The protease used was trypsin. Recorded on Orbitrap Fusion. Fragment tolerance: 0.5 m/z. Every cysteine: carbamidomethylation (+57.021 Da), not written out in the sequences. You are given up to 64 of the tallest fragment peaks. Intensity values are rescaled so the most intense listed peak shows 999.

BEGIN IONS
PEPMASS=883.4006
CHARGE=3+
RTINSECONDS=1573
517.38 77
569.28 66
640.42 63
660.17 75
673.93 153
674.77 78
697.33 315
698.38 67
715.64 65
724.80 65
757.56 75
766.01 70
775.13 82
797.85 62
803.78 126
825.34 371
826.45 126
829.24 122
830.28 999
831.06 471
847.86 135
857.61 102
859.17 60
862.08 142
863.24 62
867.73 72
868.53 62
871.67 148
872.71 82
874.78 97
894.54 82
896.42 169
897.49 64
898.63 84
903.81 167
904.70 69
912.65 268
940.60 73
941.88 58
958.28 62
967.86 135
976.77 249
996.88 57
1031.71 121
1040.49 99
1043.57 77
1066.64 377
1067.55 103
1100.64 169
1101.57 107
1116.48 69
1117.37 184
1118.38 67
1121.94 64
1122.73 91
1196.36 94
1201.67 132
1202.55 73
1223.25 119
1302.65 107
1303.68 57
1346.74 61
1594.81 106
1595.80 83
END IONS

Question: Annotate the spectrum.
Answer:
517.38	b5
569.28	y5
640.42	y6
673.93	b12^2+
697.33	y7
698.38	y7 isotope
724.80	b13^2+
775.13	b14^2+
803.78	b15^2+
825.34	y9
826.45	y9 isotope
896.42	y10
897.49	y10 isotope
912.65	b17^2+
976.77	b19^2+
1031.71	b21-H2O^2+
1040.49	b21^2+
1043.57	y11
1066.64	y21^2+
1100.64	y12
1101.57	y12 isotope
1116.48	y22^2+
1121.94	b22^2+
1196.36	y23^2+
1201.67	y13
1202.55	y13 isotope
1223.25	b24^2+
1302.65	y14
1303.68	y14 isotope
1346.74	b12

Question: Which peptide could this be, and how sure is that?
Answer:
1) TGVCVGCKPCNITTGFAGAGAYSDGK (0.99)

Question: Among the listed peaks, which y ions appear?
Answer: y5, y6, y7, y9, y10, y11, y12, y13, y14, y21, y22 and y23.

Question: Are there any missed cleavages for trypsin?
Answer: None were missed.